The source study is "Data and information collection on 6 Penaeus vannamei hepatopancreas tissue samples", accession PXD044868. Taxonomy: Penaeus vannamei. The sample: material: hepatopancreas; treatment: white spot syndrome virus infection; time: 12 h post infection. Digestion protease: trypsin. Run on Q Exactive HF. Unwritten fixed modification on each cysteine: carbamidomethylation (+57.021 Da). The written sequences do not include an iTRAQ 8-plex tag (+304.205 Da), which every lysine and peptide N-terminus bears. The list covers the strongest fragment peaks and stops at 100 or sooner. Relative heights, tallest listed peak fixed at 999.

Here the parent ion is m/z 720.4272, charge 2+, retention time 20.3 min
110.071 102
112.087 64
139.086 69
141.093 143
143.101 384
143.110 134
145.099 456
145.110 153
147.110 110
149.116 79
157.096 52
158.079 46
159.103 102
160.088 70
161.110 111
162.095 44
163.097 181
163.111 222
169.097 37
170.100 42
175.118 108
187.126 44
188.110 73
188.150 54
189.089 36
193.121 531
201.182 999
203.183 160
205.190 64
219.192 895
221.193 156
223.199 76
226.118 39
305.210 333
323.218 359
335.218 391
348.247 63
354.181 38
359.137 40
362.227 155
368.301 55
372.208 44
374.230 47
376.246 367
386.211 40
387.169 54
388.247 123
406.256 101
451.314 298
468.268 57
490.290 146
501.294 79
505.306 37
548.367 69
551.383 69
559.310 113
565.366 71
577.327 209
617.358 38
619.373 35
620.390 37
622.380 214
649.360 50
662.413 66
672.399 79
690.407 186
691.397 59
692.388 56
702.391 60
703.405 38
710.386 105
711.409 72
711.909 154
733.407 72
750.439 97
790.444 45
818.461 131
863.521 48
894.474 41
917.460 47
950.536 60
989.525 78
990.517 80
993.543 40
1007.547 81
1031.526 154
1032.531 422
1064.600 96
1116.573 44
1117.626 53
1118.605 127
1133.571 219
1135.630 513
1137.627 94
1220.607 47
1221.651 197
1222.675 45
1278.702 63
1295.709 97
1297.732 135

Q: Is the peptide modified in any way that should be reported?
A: Modifications to report: none.

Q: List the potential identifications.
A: ANSIQGNK 0.99

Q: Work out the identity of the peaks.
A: 305.210 = intact tag, 376.246 = b1, 451.314 = y1, 490.290 = b2, 559.310 = b3-H2O, 565.366 = y2, 577.327 = b3, 622.380 = y3, 662.413 = a4, 672.399 = b4-H2O, 690.407 = b4, 711.409 = precursor-H2O^2+, 711.909 = precursor-NH3^2+, 733.407 = y4-NH3, 750.439 = y4, 818.461 = b5, 863.521 = y5, 989.525 = b7, 1064.600 = y7

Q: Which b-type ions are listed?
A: b1, b2, b3, b4, b5 and b7.

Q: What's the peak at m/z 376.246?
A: The signal at m/z 376.246 is annotated b1: the first residue (A), charge 1+.

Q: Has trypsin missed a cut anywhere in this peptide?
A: No missed sites.

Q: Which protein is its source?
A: Coiled-coil domain-containing protein 25 (C7M84_010542, A0A3R7M3S9), residues 76 to 83.